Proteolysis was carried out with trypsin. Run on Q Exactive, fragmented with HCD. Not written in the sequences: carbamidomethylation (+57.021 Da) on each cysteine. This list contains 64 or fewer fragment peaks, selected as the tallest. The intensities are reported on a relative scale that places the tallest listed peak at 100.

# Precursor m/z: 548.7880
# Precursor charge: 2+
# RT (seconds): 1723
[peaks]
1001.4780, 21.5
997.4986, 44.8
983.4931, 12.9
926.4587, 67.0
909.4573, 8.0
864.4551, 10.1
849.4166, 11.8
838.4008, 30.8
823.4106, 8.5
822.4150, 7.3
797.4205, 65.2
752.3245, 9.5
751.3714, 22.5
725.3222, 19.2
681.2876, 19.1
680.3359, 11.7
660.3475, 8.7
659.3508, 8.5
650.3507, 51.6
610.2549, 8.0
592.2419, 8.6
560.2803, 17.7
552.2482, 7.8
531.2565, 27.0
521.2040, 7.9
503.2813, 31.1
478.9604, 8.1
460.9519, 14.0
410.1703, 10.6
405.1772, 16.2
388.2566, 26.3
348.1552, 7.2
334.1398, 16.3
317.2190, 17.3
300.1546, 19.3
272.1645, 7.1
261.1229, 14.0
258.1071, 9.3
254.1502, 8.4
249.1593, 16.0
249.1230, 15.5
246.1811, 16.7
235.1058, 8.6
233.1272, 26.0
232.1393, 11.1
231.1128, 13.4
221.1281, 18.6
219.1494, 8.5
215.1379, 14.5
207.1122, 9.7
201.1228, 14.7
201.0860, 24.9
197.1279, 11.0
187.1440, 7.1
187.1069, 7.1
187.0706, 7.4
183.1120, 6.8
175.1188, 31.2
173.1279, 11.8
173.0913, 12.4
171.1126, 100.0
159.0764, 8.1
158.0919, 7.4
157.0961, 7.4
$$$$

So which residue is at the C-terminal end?
K (lysine).

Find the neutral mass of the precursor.
From (m/z − 1.00728) × 2 we get 1095.561 Da.

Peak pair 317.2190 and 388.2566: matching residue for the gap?
The gap comes to 71.0376. The residue that fits is alanine (A), residue mass 71.0371.

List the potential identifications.
  VAEFFDAAVK (prob. 99%)

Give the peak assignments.
  246.18 y2
  317.22 y3
  388.26 y4
  503.28 y5
  650.35 y6
  797.42 y7
  926.46 y8
  997.50 y9
  171.11 b2
  300.15 b3
  272.16 a3
  258.11 int(DAA)
  334.14 int(FDA)
  348.16 int(AEF)
  405.18 int(FDAA)
  410.17 int(FFD)